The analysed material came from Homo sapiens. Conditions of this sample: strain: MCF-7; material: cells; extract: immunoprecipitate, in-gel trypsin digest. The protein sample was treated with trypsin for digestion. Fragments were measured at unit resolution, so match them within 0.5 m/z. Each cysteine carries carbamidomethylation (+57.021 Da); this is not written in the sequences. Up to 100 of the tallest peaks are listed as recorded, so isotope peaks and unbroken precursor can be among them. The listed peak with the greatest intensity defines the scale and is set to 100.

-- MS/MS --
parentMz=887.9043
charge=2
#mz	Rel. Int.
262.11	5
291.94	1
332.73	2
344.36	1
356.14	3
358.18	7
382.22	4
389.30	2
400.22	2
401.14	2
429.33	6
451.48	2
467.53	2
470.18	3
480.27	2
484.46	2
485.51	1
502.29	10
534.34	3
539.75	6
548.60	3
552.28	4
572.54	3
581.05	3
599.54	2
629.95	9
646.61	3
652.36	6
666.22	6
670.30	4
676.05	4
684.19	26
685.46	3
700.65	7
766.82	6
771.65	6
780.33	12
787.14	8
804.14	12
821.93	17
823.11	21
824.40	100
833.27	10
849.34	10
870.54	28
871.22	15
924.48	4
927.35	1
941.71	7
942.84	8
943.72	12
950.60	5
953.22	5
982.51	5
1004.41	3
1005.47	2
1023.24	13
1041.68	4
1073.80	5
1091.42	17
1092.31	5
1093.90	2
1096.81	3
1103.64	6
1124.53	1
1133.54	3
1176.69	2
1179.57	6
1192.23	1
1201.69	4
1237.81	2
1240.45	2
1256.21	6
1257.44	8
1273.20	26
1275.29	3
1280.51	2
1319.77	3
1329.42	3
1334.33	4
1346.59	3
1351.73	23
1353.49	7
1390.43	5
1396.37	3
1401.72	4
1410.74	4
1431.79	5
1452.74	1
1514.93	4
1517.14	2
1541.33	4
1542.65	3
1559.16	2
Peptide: SQASKPAYGNSPYW(kyn)TN
Probability correct: 0.90
PTMs: oxidation to kynurenine on W14; Chemical formula: C78H111N21O27; Monoisotopic mass: 1773.7958 Da; Precursor error: -1.0 ppm; Protein: Ubiquitin-associated protein 2 (UBAP2, Q5T6F2); Position in protein: 1104-1119; Neutral mass: 1773.794 Da; Residues the ladder does not order: S1-Q2, A3-K5, P6-A7, G9-N10, P12-Y13, W14-T15
What each peak is: 684.19 = y5, 1273.20 = y11, 780.33 = y14++, 502.29 = b5, 670.30 = b7, 833.27 = b8, 1004.41 = b10, 1091.42 = b11, 1351.73 = b13, 821.93 = b15++, 666.22 = y5-H2O, 1542.65 = y14-NH3, 356.14 = b4-H2O, 652.36 = b7-H2O, 1005.47 = b10 isotope, 1092.31 = b11 isotope